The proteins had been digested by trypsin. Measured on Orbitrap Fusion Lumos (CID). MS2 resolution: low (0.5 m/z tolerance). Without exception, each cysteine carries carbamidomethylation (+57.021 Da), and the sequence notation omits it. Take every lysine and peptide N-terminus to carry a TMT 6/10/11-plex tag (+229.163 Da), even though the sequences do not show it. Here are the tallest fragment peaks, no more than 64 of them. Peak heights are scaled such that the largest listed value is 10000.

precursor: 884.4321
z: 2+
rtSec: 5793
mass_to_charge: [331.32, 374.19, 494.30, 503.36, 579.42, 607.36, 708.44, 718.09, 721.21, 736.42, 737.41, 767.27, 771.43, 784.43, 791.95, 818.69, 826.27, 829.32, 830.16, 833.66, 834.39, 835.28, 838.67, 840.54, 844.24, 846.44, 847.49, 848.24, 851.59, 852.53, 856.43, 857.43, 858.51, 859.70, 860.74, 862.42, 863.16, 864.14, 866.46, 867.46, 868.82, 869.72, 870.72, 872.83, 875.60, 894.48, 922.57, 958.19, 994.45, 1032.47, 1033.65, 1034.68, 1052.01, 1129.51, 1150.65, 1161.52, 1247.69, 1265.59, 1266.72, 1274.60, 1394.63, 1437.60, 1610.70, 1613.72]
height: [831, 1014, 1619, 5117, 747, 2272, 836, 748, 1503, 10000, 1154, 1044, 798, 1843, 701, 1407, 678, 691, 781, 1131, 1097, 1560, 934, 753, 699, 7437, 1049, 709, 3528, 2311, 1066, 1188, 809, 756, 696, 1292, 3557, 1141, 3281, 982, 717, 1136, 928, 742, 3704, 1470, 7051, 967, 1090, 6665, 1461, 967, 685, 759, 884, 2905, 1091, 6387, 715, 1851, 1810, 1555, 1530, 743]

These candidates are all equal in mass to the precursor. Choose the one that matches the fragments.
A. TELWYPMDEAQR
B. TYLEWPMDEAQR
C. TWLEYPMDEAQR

Selected: B, TYLEWPMDEAQR.

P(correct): 0.99
Ions assigned: 374.19 -> y3 | 503.36 -> y4 | 846.44 -> y7 | 1032.47 -> y8 | 1161.52 -> y9 | 1274.60 -> y10 | 1437.60 -> y11 | 331.32 -> b1 | 494.30 -> b2 | 607.36 -> b3 | 736.42 -> b4 | 922.57 -> b5 | 1150.65 -> b7 | 1265.59 -> b8 | 1394.63 -> b9 | 829.32 -> y7-NH3 | 1247.69 -> b8-H2O | 579.42 -> a3 | 708.44 -> a4 | 894.48 -> a5 | 875.60 -> precursor-H2O(2+) | 737.41 -> b4 M+1 | 847.49 -> y7 M+1 | 1033.65 -> y8 M+1 | 1266.72 -> b8 M+1